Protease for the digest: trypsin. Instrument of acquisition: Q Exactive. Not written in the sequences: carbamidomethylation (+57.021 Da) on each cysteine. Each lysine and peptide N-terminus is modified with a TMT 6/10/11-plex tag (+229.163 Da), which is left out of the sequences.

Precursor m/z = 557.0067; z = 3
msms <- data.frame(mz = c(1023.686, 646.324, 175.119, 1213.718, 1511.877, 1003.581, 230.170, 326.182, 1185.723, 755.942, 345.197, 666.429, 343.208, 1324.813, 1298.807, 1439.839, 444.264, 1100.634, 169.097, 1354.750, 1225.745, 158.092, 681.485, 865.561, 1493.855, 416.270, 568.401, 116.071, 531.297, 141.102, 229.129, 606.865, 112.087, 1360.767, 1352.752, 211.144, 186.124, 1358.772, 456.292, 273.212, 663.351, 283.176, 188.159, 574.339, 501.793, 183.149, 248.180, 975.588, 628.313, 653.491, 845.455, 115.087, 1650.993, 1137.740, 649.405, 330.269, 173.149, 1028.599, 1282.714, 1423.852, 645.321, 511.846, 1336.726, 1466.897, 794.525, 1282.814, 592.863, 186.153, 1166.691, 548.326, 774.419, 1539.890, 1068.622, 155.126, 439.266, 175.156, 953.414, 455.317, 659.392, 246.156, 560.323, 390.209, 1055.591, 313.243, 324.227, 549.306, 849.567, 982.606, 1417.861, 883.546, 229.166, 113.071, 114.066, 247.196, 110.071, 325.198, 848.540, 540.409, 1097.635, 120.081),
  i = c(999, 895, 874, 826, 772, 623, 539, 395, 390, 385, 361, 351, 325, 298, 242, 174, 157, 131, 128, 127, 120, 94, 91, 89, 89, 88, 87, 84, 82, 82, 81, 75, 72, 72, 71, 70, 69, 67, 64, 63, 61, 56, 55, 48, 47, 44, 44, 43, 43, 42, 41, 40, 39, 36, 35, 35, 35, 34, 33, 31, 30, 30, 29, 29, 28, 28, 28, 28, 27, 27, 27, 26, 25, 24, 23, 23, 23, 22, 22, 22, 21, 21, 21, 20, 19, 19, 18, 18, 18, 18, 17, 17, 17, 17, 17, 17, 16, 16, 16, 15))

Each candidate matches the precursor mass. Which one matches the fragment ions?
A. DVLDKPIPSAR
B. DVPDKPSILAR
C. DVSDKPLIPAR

C - DVSDKPLIPAR. Matches (b and y ions) = 7 for A, 7 for B and 16 for C.

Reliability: 99%
What each peak is: 175.119 = y1, 246.156 = y2, 343.208 = y3, 456.292 = y4, 666.429 = y6, 1023.686 = y7, 1225.745 = y9, 1324.813 = y10, 345.197 = b1, 444.264 = b2, 531.297 = b3, 646.324 = b4, 1003.581 = b5, 1100.634 = b6, 1213.718 = b7, 1423.852 = b9, 158.092 = y1-NH3, 229.129 = y2-NH3, 325.198 = y3-H2O, 326.182 = y3-NH3, 439.266 = y4-NH3, 649.405 = y6-NH3, 628.313 = b4-H2O, 416.270 = a2, 975.588 = a5, 1185.723 = a7, 141.102 = internal-PA-CO, 169.097 = internal-PA, 183.149 = internal-PL-CO, 211.144 = internal-PL, 324.227 = internal-PLI, 455.317 = internal-KP, 560.323 = internal-SDK, 568.401 = internal-KPL, 659.392 = internal-VSDK, 681.485 = internal-KPLI, 112.087 = immonium R-NH3, 230.170 = tag ion